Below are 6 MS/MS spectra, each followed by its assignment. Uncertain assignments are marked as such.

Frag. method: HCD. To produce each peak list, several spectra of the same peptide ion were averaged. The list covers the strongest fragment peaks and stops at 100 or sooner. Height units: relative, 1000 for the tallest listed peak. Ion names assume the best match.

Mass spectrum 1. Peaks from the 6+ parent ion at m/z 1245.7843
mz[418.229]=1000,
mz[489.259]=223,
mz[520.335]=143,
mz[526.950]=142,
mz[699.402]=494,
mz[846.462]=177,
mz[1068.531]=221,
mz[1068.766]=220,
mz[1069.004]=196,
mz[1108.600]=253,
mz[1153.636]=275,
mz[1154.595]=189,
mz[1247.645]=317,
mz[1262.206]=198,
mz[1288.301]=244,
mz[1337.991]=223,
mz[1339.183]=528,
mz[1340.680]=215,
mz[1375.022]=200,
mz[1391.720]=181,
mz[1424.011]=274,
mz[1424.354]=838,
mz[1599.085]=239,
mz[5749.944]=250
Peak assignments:
ion	m/z
y4	418.23
y5	489.26
y7	699.40
y24++	1153.64
y27++	1339.18
b8	846.46
b20++	1108.60
Match: LTISKDTSKNQVVLKVTNMDPADTATYYC(cam)ARDM(ox)IFNFYFDVWGQGTTVTVSSASTKGPSVFPLAPSSK
Estimated confidence: uncertain
Other possibilities: LTISKDTSKNQVVLKVTNMDPADTATYYC(cam)ARDMIFNFYFDVW(ox)GQGTTVTVSSASTKGPSVFPLAPSSK [outside chance]; LTISKDTSKNQVVLKVTNM(ox)DPADTATYYC(cam)ARDMIFNFYFDVWGQGTTVTVSSASTKGPSVFPLAPSSK [outside chance]
Positional isomers that this scan does not fully resolve.

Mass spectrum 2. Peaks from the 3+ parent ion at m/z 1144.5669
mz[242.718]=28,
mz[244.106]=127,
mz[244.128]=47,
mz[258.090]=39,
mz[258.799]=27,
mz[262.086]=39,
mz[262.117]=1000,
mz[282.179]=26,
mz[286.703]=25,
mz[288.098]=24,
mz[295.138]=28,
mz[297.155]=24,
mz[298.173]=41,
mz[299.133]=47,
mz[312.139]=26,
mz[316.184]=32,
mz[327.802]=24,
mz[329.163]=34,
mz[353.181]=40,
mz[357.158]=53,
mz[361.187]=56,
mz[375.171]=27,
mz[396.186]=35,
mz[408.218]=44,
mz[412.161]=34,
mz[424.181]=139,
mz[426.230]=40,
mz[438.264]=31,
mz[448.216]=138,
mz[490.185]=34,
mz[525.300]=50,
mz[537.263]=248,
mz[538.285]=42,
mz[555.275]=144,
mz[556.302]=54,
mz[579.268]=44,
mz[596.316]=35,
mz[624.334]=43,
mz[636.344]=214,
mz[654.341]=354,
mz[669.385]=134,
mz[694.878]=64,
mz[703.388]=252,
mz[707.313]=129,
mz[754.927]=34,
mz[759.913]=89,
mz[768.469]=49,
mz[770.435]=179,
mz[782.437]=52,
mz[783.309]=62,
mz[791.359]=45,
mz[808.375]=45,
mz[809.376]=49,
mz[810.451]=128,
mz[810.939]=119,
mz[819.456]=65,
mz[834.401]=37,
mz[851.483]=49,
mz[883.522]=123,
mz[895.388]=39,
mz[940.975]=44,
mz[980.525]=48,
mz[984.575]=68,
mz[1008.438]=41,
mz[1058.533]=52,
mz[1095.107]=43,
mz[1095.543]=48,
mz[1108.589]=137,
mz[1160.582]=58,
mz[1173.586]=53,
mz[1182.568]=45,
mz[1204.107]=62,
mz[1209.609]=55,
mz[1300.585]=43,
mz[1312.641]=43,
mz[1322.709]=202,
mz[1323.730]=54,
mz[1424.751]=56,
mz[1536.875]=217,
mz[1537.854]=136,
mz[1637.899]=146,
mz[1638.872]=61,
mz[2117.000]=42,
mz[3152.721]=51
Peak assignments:
ion	m/z
y2	262.12
y3	361.19
y4	448.22
y5	579.27
y7	707.31
y8	808.38
y9	895.39
b6	555.28
b7	654.34
b8	782.44
b10	980.53
b11	1108.59
b13	1322.71
b15	1536.88
b16	1637.90
b16++	819.46
b25++	1312.64
y2-H2O	244.11
b5-H2O	424.18
b6-H2O	537.26
b7-H2O	636.34
b12-H2O++	596.32
b14-H2O++	703.39
b15-H2O++	759.91
b16-H2O++	810.45
b16-NH3++	810.94
b18-H2O++	940.98
b20-NH3++	1058.53
b22-NH3++	1160.58
b23-NH3++	1204.11
int(SVG)	244.13
int(TC(cam))	262.09
int(PAL)	282.18
int(TLT-H2O)	298.17
int(TLT)	316.18
int(LTC(cam)-H2O)	357.16
int(LTC(cam))	375.17
b13 isotope	1323.73
b15 isotope	1537.85
Match: ESGPALVKPTQTLTLTC(cam)TFSGFSLSTAGMSVGW
Estimated confidence: secure
Other possibilities: none found
Modified residues: carbamidomethylation on C17
Molecular formula: C152H239N37O49S2
Calculated mass: 3430.6789 Da
Bonds covered: 15 of 32
Residues the ladder does not order: E1-L6, P9-T10, T12-L13, T14-L15, C17-L24, A27-G28, G32-W33

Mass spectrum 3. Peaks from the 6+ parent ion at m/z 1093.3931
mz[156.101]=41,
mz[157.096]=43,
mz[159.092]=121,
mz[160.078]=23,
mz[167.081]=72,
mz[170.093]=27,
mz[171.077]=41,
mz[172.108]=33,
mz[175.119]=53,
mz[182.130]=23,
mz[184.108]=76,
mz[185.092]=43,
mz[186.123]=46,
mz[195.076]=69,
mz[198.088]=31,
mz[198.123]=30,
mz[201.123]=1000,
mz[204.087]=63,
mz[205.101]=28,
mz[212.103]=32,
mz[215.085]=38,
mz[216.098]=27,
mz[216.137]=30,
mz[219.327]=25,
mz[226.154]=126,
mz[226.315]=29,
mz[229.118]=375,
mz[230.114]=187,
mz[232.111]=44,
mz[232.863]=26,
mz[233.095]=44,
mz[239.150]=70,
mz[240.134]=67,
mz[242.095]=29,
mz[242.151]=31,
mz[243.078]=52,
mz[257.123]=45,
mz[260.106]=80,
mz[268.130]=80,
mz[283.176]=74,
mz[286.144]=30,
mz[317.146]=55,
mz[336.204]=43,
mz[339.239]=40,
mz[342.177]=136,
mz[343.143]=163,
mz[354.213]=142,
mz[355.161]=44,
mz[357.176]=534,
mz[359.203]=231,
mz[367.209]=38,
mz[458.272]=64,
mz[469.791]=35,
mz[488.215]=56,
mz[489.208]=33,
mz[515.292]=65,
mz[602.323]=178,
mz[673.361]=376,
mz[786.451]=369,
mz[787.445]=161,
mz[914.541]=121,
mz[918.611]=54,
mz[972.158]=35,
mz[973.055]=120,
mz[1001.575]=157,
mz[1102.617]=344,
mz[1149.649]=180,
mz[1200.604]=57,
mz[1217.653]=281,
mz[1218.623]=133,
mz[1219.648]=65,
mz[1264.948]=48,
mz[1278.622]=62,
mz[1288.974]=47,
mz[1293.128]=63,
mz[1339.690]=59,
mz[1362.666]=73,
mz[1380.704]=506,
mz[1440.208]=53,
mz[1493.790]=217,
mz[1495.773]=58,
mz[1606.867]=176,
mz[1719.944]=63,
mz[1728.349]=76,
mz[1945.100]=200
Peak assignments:
ion	m/z
y1	175.12
y3	359.20
y4	458.27
y5	515.29
y6	602.32
y7	673.36
y8	786.45
y9	914.54
y10	1001.58
y11	1102.62
y12	1217.65
y13	1380.70
y14	1493.79
y15	1606.87
y16	1719.94
y18	1945.10
y18++	973.06
y22++	1149.65
b2	229.12
b3	357.18
b4	488.22
y3-NH3	342.18
y12-NH3	1200.60
a2	201.12
int(VG)	157.10
int(SP-H2O)	167.08
int(SP)	185.09
int(GK)	186.12
int(QS-H2O)	198.09
int(SK-H2O)	198.12
int(MT-CO)	205.10
int(TQ-H2O)	212.10
int(MT-H2O)	215.09
int(QS)	216.10
int(SK)	216.14
int(KP)	226.15
int(TQ)	230.11
int(QM-CO)	232.11
int(MT)	233.10
int(IQ)	242.15
int(QQ)	257.12
int(QM)	260.11
int(PST-H2O)	268.13
int(KPG)	283.18
int(PST)	286.14
int(TQS)	317.15
int(PKL)	339.24
int(QKP)	354.21
int(QMTQ)	489.21
immonium W	159.09
y8 isotope	787.45
Match: DIQMTQSPSTLSASVGDRVTITC(cam)SASSRVGYMHWYQQKPGKAPKLLIYDTSKLASGVPSR
Estimated confidence: probable
Other possibilities: none found
Modified residues: carbamidomethylation on C23
Molecular formula: C285H461N81O90S3
Calculated mass: 6554.3149 Da
Bonds covered: 20 of 59
Residues the ladder does not order: D1-I2, T5-K38, P39-A42, P43-K44, P58-S59

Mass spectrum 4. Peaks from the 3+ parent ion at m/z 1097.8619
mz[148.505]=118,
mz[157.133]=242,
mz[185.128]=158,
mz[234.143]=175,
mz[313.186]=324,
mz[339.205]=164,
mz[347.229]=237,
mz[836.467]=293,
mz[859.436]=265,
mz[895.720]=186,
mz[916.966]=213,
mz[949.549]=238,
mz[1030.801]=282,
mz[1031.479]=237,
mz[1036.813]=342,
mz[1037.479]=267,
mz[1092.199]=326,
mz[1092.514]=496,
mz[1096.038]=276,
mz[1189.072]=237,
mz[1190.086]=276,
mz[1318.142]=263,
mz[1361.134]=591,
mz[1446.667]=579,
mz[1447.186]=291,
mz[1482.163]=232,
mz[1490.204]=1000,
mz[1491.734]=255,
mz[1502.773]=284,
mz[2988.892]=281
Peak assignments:
ion	m/z
y2	234.14
y3	347.23
y8	836.47
y9	949.55
y14	1502.77
y16++	859.44
y17++	916.97
y20++	1096.04
y22++	1189.07
y25++	1361.13
y27++	1446.67
y28++	1490.20
b2	185.13
b3	313.19
a2	157.13
parent-NH3+++	1092.20
y27++ isotope	1447.19
Match: ALQSGNSQESVTEQDSKDSTYSLSSTLTLSK
Estimated confidence: probable
Other possibilities: none found
Modified residues: none
Molecular formula: C135H223N37O58
Calculated mass: 3290.5638 Da
Bonds covered: 13 of 30
Residues the ladder does not order: A1-L2, G5-N6, S7-E9, S10-V11, T12-Q14, S16-K17, D18-S22, S24-T28, S30-K31

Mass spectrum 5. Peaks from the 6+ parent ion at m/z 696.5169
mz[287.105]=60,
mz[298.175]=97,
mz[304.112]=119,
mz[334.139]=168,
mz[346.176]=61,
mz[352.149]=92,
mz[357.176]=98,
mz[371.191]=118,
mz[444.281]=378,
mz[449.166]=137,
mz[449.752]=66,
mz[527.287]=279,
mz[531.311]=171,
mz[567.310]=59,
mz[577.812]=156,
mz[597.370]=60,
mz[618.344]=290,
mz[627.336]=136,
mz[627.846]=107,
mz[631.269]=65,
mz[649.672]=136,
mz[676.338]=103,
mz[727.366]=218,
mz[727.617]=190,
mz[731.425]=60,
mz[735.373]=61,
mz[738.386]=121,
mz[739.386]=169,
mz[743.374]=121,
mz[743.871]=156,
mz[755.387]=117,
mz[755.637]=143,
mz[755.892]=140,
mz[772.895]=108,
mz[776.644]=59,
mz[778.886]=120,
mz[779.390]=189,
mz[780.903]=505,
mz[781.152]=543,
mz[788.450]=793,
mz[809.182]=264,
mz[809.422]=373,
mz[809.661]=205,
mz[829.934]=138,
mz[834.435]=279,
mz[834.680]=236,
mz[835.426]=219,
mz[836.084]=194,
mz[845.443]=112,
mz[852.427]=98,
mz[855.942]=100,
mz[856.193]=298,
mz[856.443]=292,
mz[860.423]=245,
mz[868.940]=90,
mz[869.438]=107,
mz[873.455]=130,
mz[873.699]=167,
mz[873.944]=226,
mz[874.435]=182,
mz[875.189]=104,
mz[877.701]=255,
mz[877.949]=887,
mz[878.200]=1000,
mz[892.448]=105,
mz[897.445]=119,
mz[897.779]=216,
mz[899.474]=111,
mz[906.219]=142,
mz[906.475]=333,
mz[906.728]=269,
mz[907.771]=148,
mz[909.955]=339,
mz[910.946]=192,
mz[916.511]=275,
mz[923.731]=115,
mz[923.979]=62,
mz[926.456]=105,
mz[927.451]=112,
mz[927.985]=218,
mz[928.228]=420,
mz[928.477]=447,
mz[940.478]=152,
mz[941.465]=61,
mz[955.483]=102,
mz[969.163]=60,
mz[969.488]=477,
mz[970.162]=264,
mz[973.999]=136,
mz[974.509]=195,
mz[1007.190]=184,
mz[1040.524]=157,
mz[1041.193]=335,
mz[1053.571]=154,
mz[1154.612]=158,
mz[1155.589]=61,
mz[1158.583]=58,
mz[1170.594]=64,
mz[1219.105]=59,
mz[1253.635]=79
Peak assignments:
ion	m/z
y4	444.28
y5	531.31
y6	618.34
y7	731.43
y8	788.45
y9	916.51
y10	1053.57
y10++	527.29
y11	1154.61
y11++	577.81
y12++	627.34
y14++	743.37
y15++	778.89
y16++	860.42
y17++	909.96
y18++	974.00
y18+++	649.67
y22+++	835.43
y24+++	897.45
y26+++	969.16
y28+++	1040.52
b3	304.11
b23+++	873.46
b28+++	1041.19
y9-NH3	899.47
y9-H2O++	449.75
b4-H2O	449.17
b22-H2O++	1219.11
int(PVT)	298.18
int(STY-H2O)	334.14
int(STY)	352.15
int(SSPV)	371.19
y12++ isotope	627.85
y14++ isotope	743.87
y15++ isotope	779.39
y24+++ isotope	897.78
y18++ isotope	974.51
Match: DSTYSLSSTLTLSKADYEKHKVYACEVTHQGLSSPVTK
Estimated confidence: secure
Other possibilities: none found
Modified residues: none
Molecular formula: C182H289N47O63S
Calculated mass: 4173.0576 Da
Bonds covered: 19 of 37
Residues the ladder does not order: D1-T3, Y4-L10, T11-L12, S13-K14, A15-D16, Y17-H20, C25-E26, P35-K38

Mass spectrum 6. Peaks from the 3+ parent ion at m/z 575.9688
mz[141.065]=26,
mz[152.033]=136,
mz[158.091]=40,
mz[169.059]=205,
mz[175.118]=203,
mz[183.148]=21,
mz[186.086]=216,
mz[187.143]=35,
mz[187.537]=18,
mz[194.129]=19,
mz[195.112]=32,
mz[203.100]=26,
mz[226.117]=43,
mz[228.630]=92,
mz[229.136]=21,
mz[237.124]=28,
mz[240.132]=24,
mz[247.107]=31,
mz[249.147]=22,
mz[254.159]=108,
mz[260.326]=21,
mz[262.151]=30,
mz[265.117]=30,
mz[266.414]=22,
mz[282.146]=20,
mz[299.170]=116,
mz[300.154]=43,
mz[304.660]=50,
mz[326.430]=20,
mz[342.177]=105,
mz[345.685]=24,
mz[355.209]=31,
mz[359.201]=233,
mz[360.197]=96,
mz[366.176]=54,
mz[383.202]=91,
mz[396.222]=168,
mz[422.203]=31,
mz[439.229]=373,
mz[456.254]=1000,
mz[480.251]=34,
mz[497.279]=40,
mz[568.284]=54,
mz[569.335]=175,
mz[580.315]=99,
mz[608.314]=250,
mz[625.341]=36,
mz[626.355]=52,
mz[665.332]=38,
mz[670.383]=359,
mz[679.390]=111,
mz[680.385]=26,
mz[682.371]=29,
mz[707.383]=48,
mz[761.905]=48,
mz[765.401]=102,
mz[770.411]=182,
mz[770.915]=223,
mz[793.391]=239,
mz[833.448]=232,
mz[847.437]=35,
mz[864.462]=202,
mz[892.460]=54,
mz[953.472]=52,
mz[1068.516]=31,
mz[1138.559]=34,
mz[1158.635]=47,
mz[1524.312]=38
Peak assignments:
ion	m/z
y1	175.12
y2	262.15
y3	359.20
y4	456.25
y4++	228.63
y5	569.34
y6	670.38
y7	833.45
y13++	770.92
b2	186.09
b5	568.28
b6	665.33
y3-NH3	342.18
y13-H2O++	761.91
b2-NH3	169.06
a2	158.09
int(PP)	195.11
int(QP)	226.12
int(YT-CO)	237.12
int(YT-H2O)	247.11
int(PR)	254.16
int(YT)	265.12
int(PPS)	282.15
int(PRE)	383.20
int(PREP)	480.25
y4++ isotope	229.14
Match: GQPREPQ(deam)VYTLPPSR
Estimated confidence: secure
Other possibilities: none found
Modified residues: deamidation on Q7
Molecular formula: C76H120N22O24
Calculated mass: 1724.8846 Da
Bonds covered: 10 of 14
Residues the ladder does not order: G1-Q2, P3-E5, Q7-V8